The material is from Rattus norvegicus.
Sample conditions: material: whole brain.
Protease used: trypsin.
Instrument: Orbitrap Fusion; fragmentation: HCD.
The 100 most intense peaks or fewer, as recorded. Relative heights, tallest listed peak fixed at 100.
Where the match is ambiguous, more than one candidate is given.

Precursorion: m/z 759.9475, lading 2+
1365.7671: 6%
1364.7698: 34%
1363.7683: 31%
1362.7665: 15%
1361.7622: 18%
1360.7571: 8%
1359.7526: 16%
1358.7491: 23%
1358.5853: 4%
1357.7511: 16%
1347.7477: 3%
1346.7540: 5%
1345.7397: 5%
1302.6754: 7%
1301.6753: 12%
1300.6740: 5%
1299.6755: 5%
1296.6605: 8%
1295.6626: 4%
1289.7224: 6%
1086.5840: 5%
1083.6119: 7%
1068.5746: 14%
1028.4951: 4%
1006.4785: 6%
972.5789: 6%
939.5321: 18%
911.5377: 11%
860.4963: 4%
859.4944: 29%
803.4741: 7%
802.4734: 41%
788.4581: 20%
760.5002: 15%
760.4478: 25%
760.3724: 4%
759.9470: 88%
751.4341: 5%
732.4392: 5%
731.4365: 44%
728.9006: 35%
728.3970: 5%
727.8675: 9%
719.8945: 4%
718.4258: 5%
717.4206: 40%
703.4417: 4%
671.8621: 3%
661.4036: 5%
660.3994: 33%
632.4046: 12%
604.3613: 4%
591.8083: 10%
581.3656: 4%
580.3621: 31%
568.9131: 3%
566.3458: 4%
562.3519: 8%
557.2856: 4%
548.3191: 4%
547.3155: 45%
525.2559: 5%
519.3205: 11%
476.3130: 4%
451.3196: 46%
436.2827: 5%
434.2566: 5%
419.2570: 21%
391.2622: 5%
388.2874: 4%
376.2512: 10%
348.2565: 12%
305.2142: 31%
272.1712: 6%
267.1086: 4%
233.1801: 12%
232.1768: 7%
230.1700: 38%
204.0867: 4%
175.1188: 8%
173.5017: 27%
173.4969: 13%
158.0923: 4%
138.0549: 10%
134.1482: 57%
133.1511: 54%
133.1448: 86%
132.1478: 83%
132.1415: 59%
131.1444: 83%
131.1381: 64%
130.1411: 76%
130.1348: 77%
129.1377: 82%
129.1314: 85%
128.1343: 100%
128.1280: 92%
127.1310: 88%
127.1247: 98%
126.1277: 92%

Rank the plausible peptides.
(+304.21)-NQIAAHEK(+304.21) (99%)

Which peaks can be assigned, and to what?
451.3196 → y1+
580.3621 → y2+
717.4206 → y3+
788.4581 → y4+
859.4944 → y5+
972.5789 → y6+
419.2570 → b1+
547.3155 → b2+
660.3994 → b3+
731.4365 → b4+
802.4734 → b5+
939.5321 → b6+
1068.5746 → b7+
562.3519 → y2-H2O+
1083.6119 → y7-NH3+
391.2622 → a1+
519.3205 → a2+
632.4046 → a3+
703.4417 → a4+
911.5377 → a6+
751.4341 → parent-NH3++
759.9470 → parent++
267.1086 → internal-HE
305.2142 → whole tag
126.1277 → reporter ion
127.1247 → reporter ion
127.1310 → reporter ion
128.1280 → reporter ion
128.1343 → reporter ion
129.1314 → reporter ion
129.1377 → reporter ion
130.1348 → reporter ion
130.1411 → reporter ion
131.1381 → reporter ion
131.1444 → reporter ion
132.1415 → reporter ion
132.1478 → reporter ion
133.1448 → reporter ion
133.1511 → reporter ion
134.1482 → reporter ion
548.3191 → b2+ isotope
581.3656 → y2+ isotope
661.4036 → b3+ isotope
718.4258 → y3+ isotope
732.4392 → b4+ isotope
760.4478 → parent++ isotope
803.4741 → b5+ isotope
860.4963 → y5+ isotope

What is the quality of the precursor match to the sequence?
The mass error is -0.4 ppm, as the calculated m/z is 759.9478.

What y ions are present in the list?
y1, y2, y3, y4, y5 and y6.